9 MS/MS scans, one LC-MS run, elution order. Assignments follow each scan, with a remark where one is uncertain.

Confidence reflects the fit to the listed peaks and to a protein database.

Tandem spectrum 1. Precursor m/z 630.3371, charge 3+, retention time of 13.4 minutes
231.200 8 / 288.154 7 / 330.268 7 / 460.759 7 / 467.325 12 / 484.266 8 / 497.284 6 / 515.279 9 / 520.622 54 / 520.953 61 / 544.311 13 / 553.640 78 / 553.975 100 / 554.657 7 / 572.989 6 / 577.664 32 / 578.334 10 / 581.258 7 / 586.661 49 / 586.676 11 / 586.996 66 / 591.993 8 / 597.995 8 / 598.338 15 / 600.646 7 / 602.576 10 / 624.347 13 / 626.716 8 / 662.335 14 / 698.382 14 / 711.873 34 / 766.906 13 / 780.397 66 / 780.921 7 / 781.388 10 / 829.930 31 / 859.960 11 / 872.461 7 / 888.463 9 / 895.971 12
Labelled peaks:
  766.906 y13^2
  859.960 y15^2
  497.284 b9^2
  662.335 b12^2
  711.873 b13^2
  780.397 b14^2
  829.930 b15^2
  624.347 precursor-H2O^3
Assignment: VAGEKRQHSSQDVHVVL
Probability: 0.90
Modified residues: none
Calculated monoisotopic mass: 1887.9915 Da
Intensity explained: 22%
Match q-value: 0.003
Taxon: Homo sapiens

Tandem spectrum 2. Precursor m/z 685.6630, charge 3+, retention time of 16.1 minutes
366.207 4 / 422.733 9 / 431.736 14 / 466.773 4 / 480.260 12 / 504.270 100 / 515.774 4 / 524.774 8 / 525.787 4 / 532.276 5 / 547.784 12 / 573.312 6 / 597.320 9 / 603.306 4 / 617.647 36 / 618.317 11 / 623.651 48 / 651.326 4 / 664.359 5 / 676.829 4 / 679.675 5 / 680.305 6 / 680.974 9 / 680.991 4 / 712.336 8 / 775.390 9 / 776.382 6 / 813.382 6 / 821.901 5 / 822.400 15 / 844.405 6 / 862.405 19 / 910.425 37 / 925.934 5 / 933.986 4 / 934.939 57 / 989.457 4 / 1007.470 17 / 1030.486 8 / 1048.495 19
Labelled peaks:
  597.320 y5
  712.336 y6
  813.382 y7
  910.425 y8
  1007.470 y9
  547.784 y10^2
  821.901 y16^2
  934.939 y18^2
  1048.495 b11
  524.774 b11^2
  989.457 y9-H2O
  925.934 y18-H2O^2
  1030.486 b11-H2O
  515.774 b11-H2O^2
  679.675 precursor-H2O^3
Assignment: SVPEPHAATASPPTDGTTRY
Probability: 0.90
Modified residues: none
Calculated monoisotopic mass: 2053.9705 Da
Intensity explained: 37%
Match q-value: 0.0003
Taxon: Homo sapiens

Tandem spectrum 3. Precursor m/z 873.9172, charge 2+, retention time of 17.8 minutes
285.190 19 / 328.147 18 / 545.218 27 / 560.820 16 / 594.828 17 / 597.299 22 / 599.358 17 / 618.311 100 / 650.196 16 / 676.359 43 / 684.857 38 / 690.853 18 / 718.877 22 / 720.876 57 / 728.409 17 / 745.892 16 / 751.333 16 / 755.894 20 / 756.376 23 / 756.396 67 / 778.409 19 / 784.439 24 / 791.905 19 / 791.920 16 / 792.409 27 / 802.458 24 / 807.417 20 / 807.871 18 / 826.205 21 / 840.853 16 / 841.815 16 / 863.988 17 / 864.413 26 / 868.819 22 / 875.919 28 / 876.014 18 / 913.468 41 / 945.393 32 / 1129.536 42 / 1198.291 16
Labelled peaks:
  618.311 y7
  784.439 b8
  913.468 b9
  1129.536 b11
  684.857 b14^2
  755.894 b16^2
  945.393 y10-H2O
  676.359 b14-NH3^2
Assignment: RALESAVGESEPAAAAAM[Oxidation]
Probability: 0.60
Next best: anything else (0.40)

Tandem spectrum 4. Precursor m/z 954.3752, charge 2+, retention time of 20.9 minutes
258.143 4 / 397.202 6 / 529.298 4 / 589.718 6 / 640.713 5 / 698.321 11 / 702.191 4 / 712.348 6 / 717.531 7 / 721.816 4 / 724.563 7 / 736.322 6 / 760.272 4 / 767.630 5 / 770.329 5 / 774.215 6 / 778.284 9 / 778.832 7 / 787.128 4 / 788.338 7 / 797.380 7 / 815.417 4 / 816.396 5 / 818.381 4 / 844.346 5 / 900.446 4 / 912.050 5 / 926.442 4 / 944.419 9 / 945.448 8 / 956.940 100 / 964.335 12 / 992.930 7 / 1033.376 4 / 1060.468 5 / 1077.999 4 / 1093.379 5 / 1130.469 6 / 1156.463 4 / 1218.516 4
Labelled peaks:
  964.335 y9
  1093.379 y10
  944.419 b9
Assignment: EEVGVDSVEGEGEEEGEE
Probability: 0.60
Next best: anything else (0.40)

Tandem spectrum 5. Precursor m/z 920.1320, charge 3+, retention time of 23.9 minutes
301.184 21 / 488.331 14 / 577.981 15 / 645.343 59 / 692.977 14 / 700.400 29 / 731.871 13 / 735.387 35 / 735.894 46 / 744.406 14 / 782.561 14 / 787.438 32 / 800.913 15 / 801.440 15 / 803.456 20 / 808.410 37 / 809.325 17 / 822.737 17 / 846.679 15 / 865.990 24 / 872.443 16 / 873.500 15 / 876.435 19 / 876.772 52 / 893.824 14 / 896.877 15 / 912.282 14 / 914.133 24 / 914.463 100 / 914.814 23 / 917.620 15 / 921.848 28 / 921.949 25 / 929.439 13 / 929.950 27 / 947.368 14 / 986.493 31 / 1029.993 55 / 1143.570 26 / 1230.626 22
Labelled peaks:
  488.331 y4
  700.400 y6
  787.438 y7
  1143.570 y11
  735.387 y14^2
  929.439 y18^2
  645.343 b12^2
  744.406 b14^2
  808.410 b15^2
  872.443 b17^2
  929.950 b18^2
  986.493 b19^2
  1029.993 b20^2
  735.894 b14-NH3^2
  914.133 precursor-H2O^3
  914.463 precursor-NH3^3
Assignment: VKLKETCVSGEDPTQGADLSPDEKVL
Probability: 0.90
Modified residues: none
Calculated monoisotopic mass: 2757.3742 Da
Intensity explained: 55%
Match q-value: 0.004
Taxon: Homo sapiens

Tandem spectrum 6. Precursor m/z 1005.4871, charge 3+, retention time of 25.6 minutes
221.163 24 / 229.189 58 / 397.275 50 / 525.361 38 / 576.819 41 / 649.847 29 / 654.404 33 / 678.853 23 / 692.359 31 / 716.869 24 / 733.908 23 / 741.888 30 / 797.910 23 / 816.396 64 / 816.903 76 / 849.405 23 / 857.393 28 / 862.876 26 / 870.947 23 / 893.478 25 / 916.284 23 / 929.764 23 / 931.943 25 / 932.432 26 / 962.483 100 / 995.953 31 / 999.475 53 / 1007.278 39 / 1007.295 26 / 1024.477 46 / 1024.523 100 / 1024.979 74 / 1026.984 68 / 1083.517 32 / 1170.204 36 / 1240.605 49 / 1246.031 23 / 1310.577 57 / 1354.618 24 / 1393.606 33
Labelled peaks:
  654.404 y6
  1024.523 y10
  576.819 y11^2
  692.359 y14^2
  741.888 y15^2
  1026.984 y20^2
  1083.517 y21^2
  849.405 b7
  962.483 b8
  816.396 b14^2
  931.943 b17^2
  995.953 b18^2
  1024.477 b19^2
  1393.606 b26^2
  999.475 precursor-H2O^3
  816.903 b14^2 iso1
  932.432 b17^2 iso1
  1024.979 b19^2 iso1
Assignment: AEYEKVELPSEEQVSGSQGPSEEKPAPL
Probability: 0.90
Modified residues: none
Calculated monoisotopic mass: 3013.4404 Da
Intensity explained: 56%
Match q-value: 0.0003
Taxon: Homo sapiens

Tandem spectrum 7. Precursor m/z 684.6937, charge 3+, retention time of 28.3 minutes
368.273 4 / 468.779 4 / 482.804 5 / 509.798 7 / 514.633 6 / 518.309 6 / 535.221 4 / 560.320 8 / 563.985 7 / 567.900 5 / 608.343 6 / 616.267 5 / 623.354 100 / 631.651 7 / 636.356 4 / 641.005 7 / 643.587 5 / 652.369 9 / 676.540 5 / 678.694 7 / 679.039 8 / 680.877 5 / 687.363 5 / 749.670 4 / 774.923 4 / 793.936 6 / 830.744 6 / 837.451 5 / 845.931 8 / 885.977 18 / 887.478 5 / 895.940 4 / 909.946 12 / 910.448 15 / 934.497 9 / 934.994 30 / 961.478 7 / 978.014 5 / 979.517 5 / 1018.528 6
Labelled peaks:
  1018.528 y9
  885.977 y16^2
  934.497 y17^2
  978.014 y18^2
  793.936 b15^2
  837.451 b16^2
  934.994 b18-H2O^2
  678.694 precursor-H2O^3
  679.039 precursor-NH3^3
  652.369 int. PSPLEK
Assignment: PSPPSPLEKTPLGERSVNF
Probability: 0.90
Modified residues: none
Calculated monoisotopic mass: 2051.0688 Da
Intensity explained: 27%
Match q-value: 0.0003
Taxon: Homo sapiens

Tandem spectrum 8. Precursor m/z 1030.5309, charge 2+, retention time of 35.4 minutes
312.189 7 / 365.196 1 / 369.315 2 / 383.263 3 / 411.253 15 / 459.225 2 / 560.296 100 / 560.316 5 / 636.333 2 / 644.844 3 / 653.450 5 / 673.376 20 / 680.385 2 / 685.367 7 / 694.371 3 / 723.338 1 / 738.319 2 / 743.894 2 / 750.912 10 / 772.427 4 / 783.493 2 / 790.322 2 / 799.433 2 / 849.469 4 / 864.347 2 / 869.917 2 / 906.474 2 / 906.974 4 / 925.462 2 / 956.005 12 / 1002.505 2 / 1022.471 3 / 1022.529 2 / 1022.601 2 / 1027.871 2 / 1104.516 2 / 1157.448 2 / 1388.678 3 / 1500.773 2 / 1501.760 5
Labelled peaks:
  560.296 y5
  673.376 y6
  772.427 y7
  1002.505 y9
  653.450 b7
  644.844 b12^2
  694.371 b13^2
  1500.773 b14
  750.912 b14^2
  799.433 b15^2
  906.474 b17^2
  956.005 b18^2
  636.333 b12-NH3^2
  685.367 b13-H2O^2
Assignment: VILAKGAEEM[Oxidation]ETVIPVDVM
Probability: 0.90
Modified residues: oxidation on M10
Calculated monoisotopic mass: 2059.0581 Da
Intensity explained: 68%
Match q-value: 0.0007
Taxon: Homo sapiens

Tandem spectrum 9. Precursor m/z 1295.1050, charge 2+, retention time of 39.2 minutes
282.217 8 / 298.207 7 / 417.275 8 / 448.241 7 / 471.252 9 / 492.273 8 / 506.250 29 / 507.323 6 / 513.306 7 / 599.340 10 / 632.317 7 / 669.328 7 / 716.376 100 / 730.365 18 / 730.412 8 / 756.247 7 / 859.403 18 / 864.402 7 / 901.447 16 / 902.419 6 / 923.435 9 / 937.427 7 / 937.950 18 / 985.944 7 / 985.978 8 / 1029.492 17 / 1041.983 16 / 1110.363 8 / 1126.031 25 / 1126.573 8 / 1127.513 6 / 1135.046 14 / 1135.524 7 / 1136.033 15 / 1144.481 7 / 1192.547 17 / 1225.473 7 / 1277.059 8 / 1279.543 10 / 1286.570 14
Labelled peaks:
  716.376 y6
  901.447 y8
  730.365 b7
  859.403 b8
  1029.492 b10
  1041.983 b20^2
  1135.046 b22^2
  1192.547 b23^2
  1127.513 y10-H2O
  864.402 b17-NH3^2
  1126.031 b22-H2O^2
  1126.573 b22-NH3^2
Assignment: KEAQAAMEGLNGQDLMGQPISVDW via the M+1 peak
Probability: 0.45
Next best: KEAQAAMEGLN[Deamidated]GQDLMGQPISVDW (0.40); anything else (0.15)
Taxon: Homo sapiens

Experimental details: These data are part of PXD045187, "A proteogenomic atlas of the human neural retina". Taxonomy: Homo sapiens. Sample details: material: neural retina; clinical group: healthy (no visual impairment). Cleaved with chymotrypsin. What were the spectra measured on? timsTOF Pro 2.